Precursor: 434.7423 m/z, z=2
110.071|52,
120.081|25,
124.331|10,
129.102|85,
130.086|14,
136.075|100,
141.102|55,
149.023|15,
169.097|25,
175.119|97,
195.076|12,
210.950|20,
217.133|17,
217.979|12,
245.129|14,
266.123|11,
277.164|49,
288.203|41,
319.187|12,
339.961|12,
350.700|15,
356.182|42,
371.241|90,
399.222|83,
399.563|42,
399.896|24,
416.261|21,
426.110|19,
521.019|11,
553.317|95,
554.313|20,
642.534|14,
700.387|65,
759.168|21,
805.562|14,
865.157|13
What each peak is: {"175.119": "y1", "288.203": "y2", "416.261": "y3", "553.317": "y4", "277.164": "y4 2+", "700.387": "y5", "350.700": "y5 2+", "399.222": "y6 2+", "169.097": "b2", "141.102": "a2", "217.133": "internal PF-CO", "245.129": "internal PF", "266.123": "internal HQ", "110.071": "imm H", "120.081": "imm F"}
Ranking:
  APFHQLR	0.99
Error: -1.7 ppm
Neutral mass: 867.470 Da
Order not shown by the fragments: none

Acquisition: In terms of species, the sample is from Mus musculus. Experimental condition: strain: E14 embryonic stem cells; material: nuclear extract; genotype: endogenous N-terminal FLAG-HA-tagged Kat6b; treatment: FLAG affinity purification, bait KAT6B; extract: anti-FLAG pull-down eluate, in-gel trypsin digest. Protein cleavage by trypsin. Spectra from Orbitrap Fusion Lumos, fragmentation method HCD.